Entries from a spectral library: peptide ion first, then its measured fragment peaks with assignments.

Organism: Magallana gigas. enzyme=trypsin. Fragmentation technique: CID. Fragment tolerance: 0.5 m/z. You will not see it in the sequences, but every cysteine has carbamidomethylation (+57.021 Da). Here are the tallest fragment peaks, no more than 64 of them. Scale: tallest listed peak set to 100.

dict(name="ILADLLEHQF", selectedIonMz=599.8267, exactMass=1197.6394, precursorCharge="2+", msms={199.21: (15, "a2"), 227.21: (22, "b2"), 298.29: (7, "b3"), 413.31: (13, "b4"), 431.28: (22, "y3"), 461.92: 12, 481.41: 8, 486.57: 10, 496.56: 11, 498.39: (12, "a5"), 503.41: 11, 508.40: (9, "b5-H2O"), 511.41: 7, 517.40: (34, "b9(2+)"), 526.38: (25, "b5"), 542.38: 12, 543.32: 9, 554.28: 10, 555.34: 11, 560.27: (45, "y4"), 561.29: (7, "y4 isotope"), 564.42: 7, 568.56: 6, 571.29: 12, 572.49: 8, 577.11: 32, 577.84: 7, 581.24: 31, 582.23: 27, 583.17: 11, 584.22: 9, 586.08: 7, 587.71: 20, 590.22: 29, 591.14: (85, "parent-H2O(2+)"), 591.90: 11, 611.56: 8, 635.46: 10, 636.56: 7, 637.59: 11, 639.48: (26, "b6"), 673.39: (45, "y5"), 674.42: (15, "y5 isotope"), 680.31: 10, 692.48: 12, 711.01: 8, 723.17: 17, 724.15: 8, 742.22: 19, 760.77: 8, 768.40: (22, "b7 or y6-H2O"), 769.45: 9, 775.57: 7, 784.62: 8, 785.58: 9, 786.48: (18, "y6"), 798.28: 7, 807.46: 6, 901.46: (28, "y7"), 905.58: (15, "b8"), 955.48: (12, "y8-NH3"), 972.51: (100, "y8"), 973.50: (27, "y8 isotope"), 1033.53: (10, "b9")})
How sure: 0.99